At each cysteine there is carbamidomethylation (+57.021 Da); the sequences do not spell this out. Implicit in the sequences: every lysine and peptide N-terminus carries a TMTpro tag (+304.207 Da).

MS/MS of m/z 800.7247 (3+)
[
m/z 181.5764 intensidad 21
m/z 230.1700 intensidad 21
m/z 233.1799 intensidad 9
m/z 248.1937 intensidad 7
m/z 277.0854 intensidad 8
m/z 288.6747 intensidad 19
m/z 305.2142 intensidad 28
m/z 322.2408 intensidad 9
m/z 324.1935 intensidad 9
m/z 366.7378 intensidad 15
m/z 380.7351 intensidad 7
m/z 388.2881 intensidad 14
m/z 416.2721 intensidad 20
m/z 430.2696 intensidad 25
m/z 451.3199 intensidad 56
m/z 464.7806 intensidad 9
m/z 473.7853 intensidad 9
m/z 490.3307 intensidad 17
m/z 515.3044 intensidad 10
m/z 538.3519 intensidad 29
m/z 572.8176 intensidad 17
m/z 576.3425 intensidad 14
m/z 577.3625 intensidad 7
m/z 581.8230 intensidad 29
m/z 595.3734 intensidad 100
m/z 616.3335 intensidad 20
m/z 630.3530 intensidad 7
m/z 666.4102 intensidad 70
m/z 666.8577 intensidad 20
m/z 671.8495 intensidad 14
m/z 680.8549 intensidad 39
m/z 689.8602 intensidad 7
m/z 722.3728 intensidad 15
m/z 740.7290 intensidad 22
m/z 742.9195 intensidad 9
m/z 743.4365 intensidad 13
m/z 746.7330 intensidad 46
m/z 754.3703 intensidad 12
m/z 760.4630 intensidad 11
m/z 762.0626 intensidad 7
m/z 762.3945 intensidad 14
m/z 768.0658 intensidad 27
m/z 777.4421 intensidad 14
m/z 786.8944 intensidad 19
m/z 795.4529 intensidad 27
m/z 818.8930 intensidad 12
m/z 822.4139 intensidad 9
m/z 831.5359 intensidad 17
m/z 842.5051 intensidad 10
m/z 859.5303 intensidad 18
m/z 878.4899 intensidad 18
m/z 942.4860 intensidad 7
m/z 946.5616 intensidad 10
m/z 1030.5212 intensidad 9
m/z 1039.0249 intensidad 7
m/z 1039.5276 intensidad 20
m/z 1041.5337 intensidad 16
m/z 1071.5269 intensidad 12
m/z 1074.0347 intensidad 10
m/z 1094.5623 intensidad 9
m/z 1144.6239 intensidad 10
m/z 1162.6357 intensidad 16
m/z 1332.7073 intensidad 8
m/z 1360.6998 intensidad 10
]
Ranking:
1) RDALVSTDS(ph)EM(ox)EAGSK (80%)
2) RDALVST(ph)DSEM(ox)EAGSK (15%)
Protein: Rho GTPase-activating protein 25 (Arhgap25, Q8BYW1) | Species: Mus musculus
Peak labels (first sequence): 595.3734 (y3), 666.4102 (y4), 451.3199 (y1), 680.8549 (b10-98^2+), 538.3519 (y2), 581.8230 (b8^2+), 305.2142 (tag ion), 768.0658 (precursor-98^3+), 795.4529 (y5), 430.2696 (b5^2+), 616.3335 (b9-98^2+), 288.6747 (b2^2+), 859.5303 (b5), 878.4899 (y6-64), 572.8176 (b8-18^2+), 831.5359 (a5), 1162.6357 (b8), 576.3425 (b2), 777.4421 (y5-18), 743.4365 (b4-17), 818.8930 (b12-98^2+), 1071.5269 (y7), 754.3703 (b11-98^2+), 760.4630 (b4), 946.5616 (b6), 1144.6239 (b8-18), 515.3044 (b7-18^2+), 842.5051 (b5-17), 1360.6998 (b10-98), 324.1935 (b3^2+), 473.7853 (b6^2+), 464.7806 (b6-18^2+), 277.0854 (internal EM(ox)), 630.3530 (b3-17), 380.7351 (b4^2+), 577.3625 (y3-18), 942.4860 (y6)

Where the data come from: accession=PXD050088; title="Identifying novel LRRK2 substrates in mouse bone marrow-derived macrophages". Organism(s): Mus musculus. The sample: material: bone marrow-derived macrophages. The sample was digested using trypsin. These are HCD spectra acquired on Orbitrap Eclipse.